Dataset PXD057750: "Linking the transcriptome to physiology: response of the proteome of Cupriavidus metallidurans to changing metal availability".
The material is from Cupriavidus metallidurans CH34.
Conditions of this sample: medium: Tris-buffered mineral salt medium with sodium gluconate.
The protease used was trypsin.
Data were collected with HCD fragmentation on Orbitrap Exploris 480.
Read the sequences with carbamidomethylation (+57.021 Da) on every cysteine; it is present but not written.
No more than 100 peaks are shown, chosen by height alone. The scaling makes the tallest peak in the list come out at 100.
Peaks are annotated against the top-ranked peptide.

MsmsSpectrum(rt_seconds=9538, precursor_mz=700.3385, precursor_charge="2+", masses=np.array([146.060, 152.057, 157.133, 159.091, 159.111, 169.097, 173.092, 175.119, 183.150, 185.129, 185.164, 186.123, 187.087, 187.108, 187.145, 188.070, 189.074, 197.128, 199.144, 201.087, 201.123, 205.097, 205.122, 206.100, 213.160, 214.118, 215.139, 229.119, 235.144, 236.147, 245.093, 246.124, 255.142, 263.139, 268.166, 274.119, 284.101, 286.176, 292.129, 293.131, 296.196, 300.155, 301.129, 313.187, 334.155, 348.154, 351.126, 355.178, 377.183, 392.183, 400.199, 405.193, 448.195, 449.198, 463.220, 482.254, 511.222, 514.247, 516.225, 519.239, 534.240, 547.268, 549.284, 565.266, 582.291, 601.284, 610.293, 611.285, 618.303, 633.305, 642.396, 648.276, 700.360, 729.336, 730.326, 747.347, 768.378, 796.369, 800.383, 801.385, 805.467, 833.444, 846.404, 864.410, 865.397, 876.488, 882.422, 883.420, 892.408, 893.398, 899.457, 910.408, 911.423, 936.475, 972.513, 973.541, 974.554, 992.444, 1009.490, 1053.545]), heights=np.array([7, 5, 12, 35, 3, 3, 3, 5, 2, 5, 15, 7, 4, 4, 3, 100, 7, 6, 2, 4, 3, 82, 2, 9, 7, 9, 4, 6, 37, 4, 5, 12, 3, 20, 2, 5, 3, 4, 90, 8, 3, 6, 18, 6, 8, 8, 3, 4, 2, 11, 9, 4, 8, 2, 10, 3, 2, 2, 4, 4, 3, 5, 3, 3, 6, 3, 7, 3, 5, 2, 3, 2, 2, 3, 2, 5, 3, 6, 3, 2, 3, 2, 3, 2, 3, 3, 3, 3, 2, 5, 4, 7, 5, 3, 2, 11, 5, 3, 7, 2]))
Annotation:
159.091,Imm-W
169.097,internal VS-H2O
173.092,internal EA-CO
186.123,internal NV-CO
187.087,y1-H2O
187.108,internal VS
199.144,internal VV
201.087,internal EA
201.123,internal VE-CO
205.097,y1
206.100,y1 M+1
214.118,internal NV
229.119,internal VE
235.144,a2
236.147,a2 M+1
263.139,b2
268.166,internal VVS-H2O
274.119,y2-H2O
286.176,internal VVS
292.129,y2
293.131,y2 M+1
300.155,internal VEA
301.129,internal WN
313.187,internal NVV
334.155,internal FW
348.154,internal EAF
392.183,b3
400.199,internal WNV
405.193,internal AFW
463.220,b4
519.239,internal AFWN
534.240,internal EAFW
547.268,internal FWNV
582.291,a5
610.293,b5
768.378,a6
796.369,b6
882.422,a7
892.408,b7-H2O
893.398,b7-NH3
910.408,b7
992.444,b8-NH3
1009.490,b8
Assignment: YVEAFWNVVSW
Confidence in the match: 99%
Elemental formula: C70H90N14O17
Precursor error: +1.1 ppm
Explained intensity: 59%
Bond coverage: 9 of 10
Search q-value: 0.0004
Protein match: Superoxide dismutase (sodB, Q1LR01)
Protein positions: 174-184
Order not fixed by the main ion series: Y1-V2